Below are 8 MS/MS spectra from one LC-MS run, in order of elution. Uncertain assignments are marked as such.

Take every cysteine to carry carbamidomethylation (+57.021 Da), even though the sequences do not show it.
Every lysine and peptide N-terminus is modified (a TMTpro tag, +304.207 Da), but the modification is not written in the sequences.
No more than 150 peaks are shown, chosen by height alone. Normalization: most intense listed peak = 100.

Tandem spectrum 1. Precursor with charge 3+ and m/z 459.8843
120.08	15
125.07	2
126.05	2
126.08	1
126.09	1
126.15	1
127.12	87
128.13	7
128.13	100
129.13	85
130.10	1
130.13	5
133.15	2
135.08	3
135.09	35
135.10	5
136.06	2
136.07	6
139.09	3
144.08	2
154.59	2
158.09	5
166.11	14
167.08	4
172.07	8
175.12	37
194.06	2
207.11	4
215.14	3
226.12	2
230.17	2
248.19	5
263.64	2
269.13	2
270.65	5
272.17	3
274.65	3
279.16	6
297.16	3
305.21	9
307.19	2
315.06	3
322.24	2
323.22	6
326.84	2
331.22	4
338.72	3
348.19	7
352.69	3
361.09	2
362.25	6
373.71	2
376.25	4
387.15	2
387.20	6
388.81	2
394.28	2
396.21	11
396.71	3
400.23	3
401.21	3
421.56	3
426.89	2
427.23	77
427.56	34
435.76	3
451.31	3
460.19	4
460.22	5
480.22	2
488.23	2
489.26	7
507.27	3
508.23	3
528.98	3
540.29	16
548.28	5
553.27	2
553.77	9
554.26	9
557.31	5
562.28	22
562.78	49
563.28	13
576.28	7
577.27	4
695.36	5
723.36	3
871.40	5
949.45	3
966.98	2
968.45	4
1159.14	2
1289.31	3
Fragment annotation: reporter ion (128.13), reporter ion (127.12), reporter ion (129.13), p-H3PO4^3 (427.23), y1 (175.12), p-H3PO4^3 13C (427.56), y4-NH3 (540.29), Imm-F (120.08), y2^2 (166.11), cleaved tag (305.21), b2-H2O (489.26), reporter ion (128.13), b3-H3PO4 (576.28), y6-H3PO4^2 (387.20), y4^2 (279.16), reporter ion (130.13), y1-NH3 (158.09), y4-NH3^2 (270.65), y4 (557.31), y2 (331.22), b2 (507.27), b4-H3PO4 (723.36), y5^2 (352.69), b6-H3PO4 (949.45), reporter ion (133.15)
Sequences that fit: {"SDS[+79.9663]FPERR": "85%", "S[+79.9663]DSFPERR": "15%"}
The site of the modification is ambiguous.

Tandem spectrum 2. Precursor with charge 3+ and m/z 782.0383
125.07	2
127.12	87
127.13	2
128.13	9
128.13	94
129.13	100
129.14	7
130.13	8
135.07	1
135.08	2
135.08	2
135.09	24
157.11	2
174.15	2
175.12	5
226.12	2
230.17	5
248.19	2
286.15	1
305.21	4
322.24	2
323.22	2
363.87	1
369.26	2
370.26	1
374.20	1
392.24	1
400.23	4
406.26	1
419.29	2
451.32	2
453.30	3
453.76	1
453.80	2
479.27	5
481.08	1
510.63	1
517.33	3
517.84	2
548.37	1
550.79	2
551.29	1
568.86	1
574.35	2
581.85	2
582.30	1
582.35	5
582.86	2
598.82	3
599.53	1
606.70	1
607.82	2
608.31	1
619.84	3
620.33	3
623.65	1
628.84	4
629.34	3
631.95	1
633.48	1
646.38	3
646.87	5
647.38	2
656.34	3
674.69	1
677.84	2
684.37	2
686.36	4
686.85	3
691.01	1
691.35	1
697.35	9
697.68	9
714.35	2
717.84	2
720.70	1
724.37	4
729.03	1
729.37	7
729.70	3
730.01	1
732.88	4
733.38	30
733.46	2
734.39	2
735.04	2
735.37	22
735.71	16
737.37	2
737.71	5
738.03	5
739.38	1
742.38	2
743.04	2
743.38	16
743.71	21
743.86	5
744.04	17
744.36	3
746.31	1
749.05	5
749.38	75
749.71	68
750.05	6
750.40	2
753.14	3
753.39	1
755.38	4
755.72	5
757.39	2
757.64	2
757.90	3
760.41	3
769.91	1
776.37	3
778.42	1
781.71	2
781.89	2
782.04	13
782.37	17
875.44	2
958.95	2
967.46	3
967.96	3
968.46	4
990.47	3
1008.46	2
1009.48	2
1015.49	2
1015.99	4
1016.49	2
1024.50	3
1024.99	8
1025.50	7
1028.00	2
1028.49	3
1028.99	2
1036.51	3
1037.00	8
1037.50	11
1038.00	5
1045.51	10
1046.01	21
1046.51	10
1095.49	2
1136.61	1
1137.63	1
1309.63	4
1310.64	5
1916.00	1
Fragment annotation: reporter ion (129.13), reporter ion (128.13), reporter ion (127.12), p-H3PO4^3 (749.38), p-H3PO4^3 13C (749.71), p^3 13C (782.37), p^3 (782.04), reporter ion (128.13), reporter ion (130.13), reporter ion (129.14), p-H3PO4^3 13C2 (750.05), y12^2 (743.86), y1 (175.12), y10^2 (628.84), cleaved tag (305.21), y11^2 (686.36), y3 (400.23), y11^2 13C (686.85), b7-H3PO4 (990.47), y10-NH3^2 (620.33), b16-H3PO4^2 (1036.51), y12^2 13C (744.36), b5-H3PO4 (760.41), y10-H2O^2 (619.84), p-NH3^3 (776.37), y10^2 13C (629.34), y1-H2O (157.11), b3-H3PO4 (574.35), y11-NH3^2 (677.84), b6-H3PO4 (875.44), reporter ion (127.13), b1 (392.24), y2-NH3 (286.15)
Sequences that fit: {"SIS[+79.9663]ADDDLQESSRRPQR": "95%"}

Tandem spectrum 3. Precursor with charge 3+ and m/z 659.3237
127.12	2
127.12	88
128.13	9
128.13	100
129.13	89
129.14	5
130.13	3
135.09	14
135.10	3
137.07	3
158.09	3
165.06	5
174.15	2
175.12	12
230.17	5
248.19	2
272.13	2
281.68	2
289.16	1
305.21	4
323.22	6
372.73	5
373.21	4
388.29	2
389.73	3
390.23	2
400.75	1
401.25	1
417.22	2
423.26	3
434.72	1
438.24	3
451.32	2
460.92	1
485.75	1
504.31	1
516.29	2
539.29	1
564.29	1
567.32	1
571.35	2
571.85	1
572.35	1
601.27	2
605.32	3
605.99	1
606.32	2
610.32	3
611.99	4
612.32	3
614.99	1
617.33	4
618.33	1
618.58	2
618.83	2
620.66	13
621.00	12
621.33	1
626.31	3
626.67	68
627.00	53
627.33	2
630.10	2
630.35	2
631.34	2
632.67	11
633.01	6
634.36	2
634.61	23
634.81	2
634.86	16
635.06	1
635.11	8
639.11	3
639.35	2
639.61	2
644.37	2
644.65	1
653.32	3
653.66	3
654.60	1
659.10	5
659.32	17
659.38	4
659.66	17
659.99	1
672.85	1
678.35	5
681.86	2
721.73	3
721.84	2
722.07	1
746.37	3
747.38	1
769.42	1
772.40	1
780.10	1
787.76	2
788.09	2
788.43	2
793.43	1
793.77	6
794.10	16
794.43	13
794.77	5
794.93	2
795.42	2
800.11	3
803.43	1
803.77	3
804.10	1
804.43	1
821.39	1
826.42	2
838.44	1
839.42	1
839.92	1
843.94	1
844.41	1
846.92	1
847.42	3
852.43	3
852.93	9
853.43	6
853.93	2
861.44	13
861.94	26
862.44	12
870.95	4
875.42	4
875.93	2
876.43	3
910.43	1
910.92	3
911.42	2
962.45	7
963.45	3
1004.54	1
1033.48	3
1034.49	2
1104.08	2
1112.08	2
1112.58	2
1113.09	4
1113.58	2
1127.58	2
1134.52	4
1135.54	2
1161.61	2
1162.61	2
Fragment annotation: reporter ion (128.13), reporter ion (129.13), reporter ion (127.12), p-H3PO4^3 (626.67), p-H3PO4^3 13C (627.00), y1 (175.12), reporter ion (128.13), y8 (962.45), b4-H3PO4^2 (372.73), reporter ion (129.14), y5 (617.33), y10 (1134.52), cleaved tag (305.21), y7 (875.42), y9 (1033.48), y7 13C (876.43), y8 13C (963.45), p-H2O^3 (653.32), reporter ion (130.13), p-H2O^3 13C (653.66), b13-H3PO4^2 (852.43), y6 (746.37), y1-NH3 (158.09), b5-H3PO4^2 (423.26), b10-H3PO4^2 (681.86), y4 (516.29), b2^2 (281.68), p-H3PO4^3 13C2 (627.33), y9 13C (1034.49), b9-H3PO4^2 (631.34), y3 (417.22), y2-NH3 (272.13), reporter ion (127.12), b10-H2O^2 (721.84), b12^2 (844.41), y5 13C (618.33), y2 (289.16), y6 13C (747.38)
Sequences that fit: {"TRLS[+79.9663]TASEETVQNR": "90%", "T[+79.9663]RLSTASEETVQNR": "5%"}
The site of the modification is ambiguous.

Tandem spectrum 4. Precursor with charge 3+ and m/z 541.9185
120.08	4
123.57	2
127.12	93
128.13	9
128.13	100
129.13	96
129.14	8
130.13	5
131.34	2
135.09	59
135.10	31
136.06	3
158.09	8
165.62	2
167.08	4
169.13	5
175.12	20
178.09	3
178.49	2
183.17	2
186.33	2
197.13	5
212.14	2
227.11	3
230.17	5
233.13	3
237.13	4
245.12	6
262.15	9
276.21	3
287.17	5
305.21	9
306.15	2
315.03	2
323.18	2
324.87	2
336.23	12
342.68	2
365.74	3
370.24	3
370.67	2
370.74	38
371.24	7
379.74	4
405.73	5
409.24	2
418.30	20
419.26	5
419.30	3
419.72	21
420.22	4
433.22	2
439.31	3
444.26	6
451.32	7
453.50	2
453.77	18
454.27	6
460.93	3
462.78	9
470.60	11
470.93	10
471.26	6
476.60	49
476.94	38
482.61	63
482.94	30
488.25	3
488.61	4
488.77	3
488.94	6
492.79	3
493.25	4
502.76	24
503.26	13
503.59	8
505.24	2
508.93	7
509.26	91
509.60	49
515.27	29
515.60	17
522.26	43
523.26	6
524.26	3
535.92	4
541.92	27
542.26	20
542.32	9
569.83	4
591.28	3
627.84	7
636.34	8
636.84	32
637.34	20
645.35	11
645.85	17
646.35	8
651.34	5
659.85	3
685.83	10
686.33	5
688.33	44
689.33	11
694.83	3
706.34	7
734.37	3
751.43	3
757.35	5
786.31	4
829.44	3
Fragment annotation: reporter ion (128.13), reporter ion (129.13), reporter ion (127.12), p-H3PO4^3 (509.26), p-H3PO4^3 13C (509.60), y6-H3PO4 (688.33), y4 (522.26), b4-H3PO4^2 (370.74), p^3 (541.92), b6-H3PO4^2 (502.76), b4^2 (419.72), p^3 13C (542.26), b1 (418.30), y1 (175.12), b6-H3PO4^2 13C (503.26), b3^2 (336.23), y6-H3PO4 13C (689.33), cleaved tag (305.21), reporter ion (128.13), y2 (262.15), y1-NH3 (158.09), reporter ion (129.14), b4-H3PO4^2 13C (371.24), y4 13C (523.26), y2-NH3 (245.12), b5-H3PO4^2 (419.26), reporter ion (130.13), p-H2O^3 (535.92), b4^2 13C (420.22), y6 (786.31), y5-H3PO4 (591.28), y4 13C2 (524.26), b1 13C (419.30), y4-NH3 (505.24)
Sequences that fit: {"LPRS[+79.9663]PS[+79.9663]PYSR": "99%"}

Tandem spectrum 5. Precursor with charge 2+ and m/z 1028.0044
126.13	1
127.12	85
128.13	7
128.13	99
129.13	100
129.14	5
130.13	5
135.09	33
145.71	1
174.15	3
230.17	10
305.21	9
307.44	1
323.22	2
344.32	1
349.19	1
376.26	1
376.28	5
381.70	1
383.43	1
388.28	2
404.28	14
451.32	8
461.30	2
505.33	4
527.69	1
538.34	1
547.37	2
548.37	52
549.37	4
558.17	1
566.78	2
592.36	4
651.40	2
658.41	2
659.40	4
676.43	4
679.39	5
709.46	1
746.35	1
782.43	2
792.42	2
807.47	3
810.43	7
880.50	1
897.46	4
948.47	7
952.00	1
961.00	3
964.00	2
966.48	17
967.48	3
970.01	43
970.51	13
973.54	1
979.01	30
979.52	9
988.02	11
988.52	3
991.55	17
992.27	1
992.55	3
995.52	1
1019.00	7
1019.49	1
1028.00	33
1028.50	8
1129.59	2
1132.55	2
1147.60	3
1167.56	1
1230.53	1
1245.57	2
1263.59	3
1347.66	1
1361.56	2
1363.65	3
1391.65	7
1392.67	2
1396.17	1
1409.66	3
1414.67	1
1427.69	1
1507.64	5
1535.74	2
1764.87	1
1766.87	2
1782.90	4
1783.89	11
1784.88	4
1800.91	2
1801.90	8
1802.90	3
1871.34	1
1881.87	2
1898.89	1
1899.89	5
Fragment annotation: reporter ion (129.13), reporter ion (128.13), reporter ion (127.12), y2 (548.37), p^2 (1028.00), p-H3PO4^2 (979.01), y6 (991.55), b7-H3PO4 (966.48), b1 (404.28), p-H3PO4^2 13C (979.52), cleaved tag (305.21), y1 (451.32), p^2 13C (1028.50), b5 (810.43), p-H2O^2 (1019.00), reporter ion (128.13), a1 (376.28), b4 (679.39), reporter ion (130.13), b11 (1507.64), reporter ion (129.14), y3-NH3 (659.40), b2 (505.33), y3 (676.43), b6 (897.46), y2 13C (549.37), b3 (592.36), b7-H3PO4 13C (967.48), b11-H3PO4 (1409.66), y6 13C (992.55), y4 (807.47), y8-H3PO4 (1147.60), a5 (782.43), b10-H2O (1361.56), y8 (1245.57), a4 (651.40), b5-H2O (792.42), y3-H2O (658.41), b9-H2O (1230.53), p-H2O^2 13C (1019.49), y6-H2O (973.54), reporter ion (126.13)
Sequences that fit: {"VTSSMSS[+79.9663]PSMQPK": "99%"}

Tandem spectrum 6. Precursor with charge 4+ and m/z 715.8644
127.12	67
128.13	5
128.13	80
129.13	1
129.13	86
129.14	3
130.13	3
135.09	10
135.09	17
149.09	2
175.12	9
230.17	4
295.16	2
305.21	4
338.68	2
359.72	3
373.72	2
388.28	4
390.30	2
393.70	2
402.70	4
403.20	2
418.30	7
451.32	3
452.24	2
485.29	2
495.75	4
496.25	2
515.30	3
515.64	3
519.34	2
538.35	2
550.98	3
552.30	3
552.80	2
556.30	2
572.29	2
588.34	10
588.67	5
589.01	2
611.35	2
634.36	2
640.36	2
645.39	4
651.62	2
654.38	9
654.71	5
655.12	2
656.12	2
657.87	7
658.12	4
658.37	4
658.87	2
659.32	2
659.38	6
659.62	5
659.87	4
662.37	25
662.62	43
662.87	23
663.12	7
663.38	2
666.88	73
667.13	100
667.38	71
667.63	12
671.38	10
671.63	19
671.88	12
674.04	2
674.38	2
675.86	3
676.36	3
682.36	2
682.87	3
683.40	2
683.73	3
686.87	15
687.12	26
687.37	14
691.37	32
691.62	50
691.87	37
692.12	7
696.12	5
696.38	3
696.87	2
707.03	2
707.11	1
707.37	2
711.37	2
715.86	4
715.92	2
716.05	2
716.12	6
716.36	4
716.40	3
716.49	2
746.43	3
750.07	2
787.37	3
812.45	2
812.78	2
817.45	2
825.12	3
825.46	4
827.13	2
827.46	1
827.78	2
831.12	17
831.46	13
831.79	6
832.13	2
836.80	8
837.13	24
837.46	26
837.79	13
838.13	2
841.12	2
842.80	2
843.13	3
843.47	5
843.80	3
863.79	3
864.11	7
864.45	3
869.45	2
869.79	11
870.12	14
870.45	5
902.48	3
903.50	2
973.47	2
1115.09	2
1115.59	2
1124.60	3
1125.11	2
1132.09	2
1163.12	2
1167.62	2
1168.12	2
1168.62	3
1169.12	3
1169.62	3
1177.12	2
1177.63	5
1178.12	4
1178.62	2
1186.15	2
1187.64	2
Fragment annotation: reporter ion (129.13), reporter ion (128.13), reporter ion (127.12), p-H3PO4^4 13C (691.62), p-H3PO4^4 13C2 (691.87), p-H3PO4^4 (691.37), y13^3 (588.34), y1 (175.12), b1 (418.30), p-H3PO4^4 13C3 (692.12), reporter ion (128.13), y13^3 13C (588.67), cleaved tag (305.21), y9^2 (495.75), p^4 (715.86), b4-H3PO4 (645.39), y7^2 (402.70), reporter ion (129.14), y7-NH3 (787.37), reporter ion (130.13), b5-H3PO4 (746.43), y10^2 (552.30), y8^2 (452.24), y3^3 (149.09), a1 (390.30), y13^3 13C2 (589.01), b2 (519.34), y6-NH3 (659.32), y9^2 13C (496.25), y7^2 13C (403.20), y7-H2O^2 (393.70), y6^2 (338.68), y9-NH3 (973.47), p-H2O^4 (711.37), y10^2 13C (552.80), y5-NH3 (572.29), y5^2 (295.16), reporter ion (129.13)
Sequences that fit: {"LTGS[+79.9663]TSS[+79.9663]LNKLSVQSSGNRR": "30%", "LTGS[+79.9663]TS[+79.9663]SLNKLSVQSSGNRR": "30%", "LTGST[+79.9663]SS[+79.9663]LNKLSVQSSGNRR": "10%", "LTGST[+79.9663]S[+79.9663]SLNKLSVQSSGNRR": "10%", "none of these": "20%"}
The site of the modification is ambiguous.

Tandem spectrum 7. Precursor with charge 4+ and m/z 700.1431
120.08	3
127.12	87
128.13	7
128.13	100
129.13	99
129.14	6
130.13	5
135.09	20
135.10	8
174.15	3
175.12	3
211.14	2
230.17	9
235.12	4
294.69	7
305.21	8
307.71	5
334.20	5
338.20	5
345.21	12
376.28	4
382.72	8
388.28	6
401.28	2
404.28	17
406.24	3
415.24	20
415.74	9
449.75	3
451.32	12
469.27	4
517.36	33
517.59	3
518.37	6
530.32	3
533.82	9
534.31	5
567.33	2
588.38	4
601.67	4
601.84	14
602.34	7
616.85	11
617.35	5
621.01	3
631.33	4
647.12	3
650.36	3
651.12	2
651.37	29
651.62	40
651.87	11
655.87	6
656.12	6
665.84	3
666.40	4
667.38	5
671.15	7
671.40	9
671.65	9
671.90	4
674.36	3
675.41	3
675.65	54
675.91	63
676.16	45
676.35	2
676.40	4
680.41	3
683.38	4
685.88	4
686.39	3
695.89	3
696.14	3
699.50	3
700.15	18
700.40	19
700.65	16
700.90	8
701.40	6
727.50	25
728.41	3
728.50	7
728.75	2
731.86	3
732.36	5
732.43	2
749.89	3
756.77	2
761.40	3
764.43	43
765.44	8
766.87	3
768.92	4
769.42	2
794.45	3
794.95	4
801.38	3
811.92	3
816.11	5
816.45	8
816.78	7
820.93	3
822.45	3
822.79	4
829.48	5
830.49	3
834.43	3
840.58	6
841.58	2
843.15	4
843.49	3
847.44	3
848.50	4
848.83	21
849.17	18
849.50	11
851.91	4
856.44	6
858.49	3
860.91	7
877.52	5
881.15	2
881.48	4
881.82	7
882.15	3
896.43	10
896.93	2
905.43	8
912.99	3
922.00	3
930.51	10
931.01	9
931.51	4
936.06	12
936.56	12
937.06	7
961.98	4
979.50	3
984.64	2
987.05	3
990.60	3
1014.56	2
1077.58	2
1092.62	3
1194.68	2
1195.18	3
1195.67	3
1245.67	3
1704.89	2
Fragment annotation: reporter ion (128.13), reporter ion (129.13), reporter ion (127.12), p-H3PO4^4 13C (675.91), p-H3PO4^4 (675.65), p-H3PO4^4 13C2 (676.16), b2 (517.36), b4 (727.50), y5^2 (415.24), p^4 13C (700.40), p^4 (700.15), b1 (404.28), p^4 13C2 (700.65), y1 (451.32), b12-H3PO4^2 13C (936.56), b12-H3PO4^2 (936.06), y12-H3PO4^2 (930.51), y5^2 13C (415.74), y12-H3PO4^2 13C (931.01), p^4 13C3 (700.90), cleaved tag (305.21), b4 13C (728.50), y2^2 (294.69), b12-H3PO4^2 13C2 (937.06), reporter ion (128.13), b2 13C (518.37), b5 (840.58), reporter ion (129.14), reporter ion (130.13), y5 (829.48), y3^2 (338.20), a1 (376.28), y2 (588.38), y12-H3PO4^2 13C2 (931.51), y9-H3PO4^2 13C (794.95), p-H3PO4^4 13C3 (676.40), y10-H3PO4^2 (858.49), p-NH3^4 13C (696.14), y9-H3PO4^2 (794.45), a4 (699.50), p-NH3^4 (695.89), y6-H3PO4^2 (449.75), y13-H3PO4^2 (987.05), y12^2 (979.50), y9-H2O^2 (834.43), y5-H2O^2 (406.24), y3 (675.41), y5 13C (830.49), b5 13C (841.58), y4 (732.43), b7 (984.64)
Sequences that fit: {"VLPLIGSQEQKS[+79.9663]PGSHK": "98%"}

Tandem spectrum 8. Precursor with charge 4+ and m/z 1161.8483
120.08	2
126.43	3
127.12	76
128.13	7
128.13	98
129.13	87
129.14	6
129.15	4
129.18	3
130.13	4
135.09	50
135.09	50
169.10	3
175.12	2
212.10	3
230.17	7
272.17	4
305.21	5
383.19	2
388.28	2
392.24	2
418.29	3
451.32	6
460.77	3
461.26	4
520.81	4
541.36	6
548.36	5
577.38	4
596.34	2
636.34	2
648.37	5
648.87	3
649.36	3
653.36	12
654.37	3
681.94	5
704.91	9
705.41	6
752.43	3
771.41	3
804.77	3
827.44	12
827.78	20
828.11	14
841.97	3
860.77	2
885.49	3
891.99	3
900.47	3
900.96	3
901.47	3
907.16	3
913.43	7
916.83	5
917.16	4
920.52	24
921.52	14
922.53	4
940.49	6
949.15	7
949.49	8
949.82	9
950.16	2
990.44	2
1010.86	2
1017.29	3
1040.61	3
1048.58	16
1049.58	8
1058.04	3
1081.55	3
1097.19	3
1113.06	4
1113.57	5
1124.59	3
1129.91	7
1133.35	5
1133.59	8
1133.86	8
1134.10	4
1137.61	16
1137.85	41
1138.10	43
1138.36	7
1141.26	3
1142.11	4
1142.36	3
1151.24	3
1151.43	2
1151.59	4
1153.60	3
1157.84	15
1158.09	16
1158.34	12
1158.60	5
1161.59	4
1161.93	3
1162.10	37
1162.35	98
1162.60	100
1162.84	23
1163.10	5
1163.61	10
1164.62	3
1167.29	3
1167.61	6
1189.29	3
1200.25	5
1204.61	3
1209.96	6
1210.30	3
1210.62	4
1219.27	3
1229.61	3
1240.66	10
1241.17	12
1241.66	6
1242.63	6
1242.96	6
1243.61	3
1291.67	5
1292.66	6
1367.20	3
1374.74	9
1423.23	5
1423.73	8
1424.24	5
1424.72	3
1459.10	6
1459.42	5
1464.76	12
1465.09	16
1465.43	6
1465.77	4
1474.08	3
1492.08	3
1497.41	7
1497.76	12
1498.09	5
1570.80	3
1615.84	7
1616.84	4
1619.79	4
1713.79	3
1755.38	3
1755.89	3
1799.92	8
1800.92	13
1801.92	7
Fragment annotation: reporter ion (128.13), reporter ion (129.13), reporter ion (127.12), y9 (920.52), y11 (1048.58), y9 13C (921.52), y18 13C (1800.92), b18-H3PO4^2 13C (1241.17), y6 (653.36), b18-H3PO4^2 (1240.66), b21^3 13C2 (949.82), b8^2 (704.91), y11 13C (1049.58), b21^3 13C (949.49), y18 (1799.92), b21^2 13C (1423.73), y18 13C2 (1801.92), b21^3 (949.15), y16 (1615.84), reporter ion (128.13), y13 13C (1292.66), reporter ion (129.14), b18-H3PO4^2 13C2 (1241.66), b8^2 13C (705.41), cleaved tag (305.21), b21^2 (1423.23), b7^2 (648.37), b21^2 13C2 (1424.24), y13 (1291.67), y2 (272.17), y16 13C (1616.84), reporter ion (130.13), y9 13C2 (922.53), b2-H2O (461.26), b4^2 (520.81), b4 (1040.61), y6 13C (654.37), b16^3 (771.41), y7 (752.43), y9^2 (460.77), b11^2 (891.99), b7^2 13C (648.87), y18^2 (900.47), y6-NH3 (636.34), b1 (392.24), y1 (175.12), b21^3 13C3 (950.16), y5 (596.34)
Sequences that fit: {"SSEKPTGLWSTASSQRVS[+79.9663]PGLPSPNLENGAPAVGPVQPR": "55%", "SSEKPTGLWSTAS[+79.9663]SQRVSPGLPSPNLENGAPAVGPVQPR": "20%", "SSEKPTGLWSTASS[+79.9663]QRVSPGLPSPNLENGAPAVGPVQPR": "20%"}
The site of the modification is ambiguous.

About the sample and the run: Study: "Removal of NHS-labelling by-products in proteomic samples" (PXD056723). The study covers Homo sapiens and Bos taurus. Tryptic digests labelled with TMTpro, quenched/treated with Tris, hydroxylamine or methylamine (or methanol, ammonium hydroxide for protein mix, 3 h); channels pooled and phosphopeptides enriched with magnetic Zr IMAC beads; LC-MS/MS on Orbitrap Ascend. Sample conditions: strain: Expi293; material: cell line tryptic peptides; treatment: pooled quench conditions; extract: phosphopeptide enriched (Zr IMAC); pooled channels: Tris, hydroxylamine, methylamine quench. The enzyme used for digestion was trypsin. Instrument: Orbitrap Ascend; fragmentation: HCD.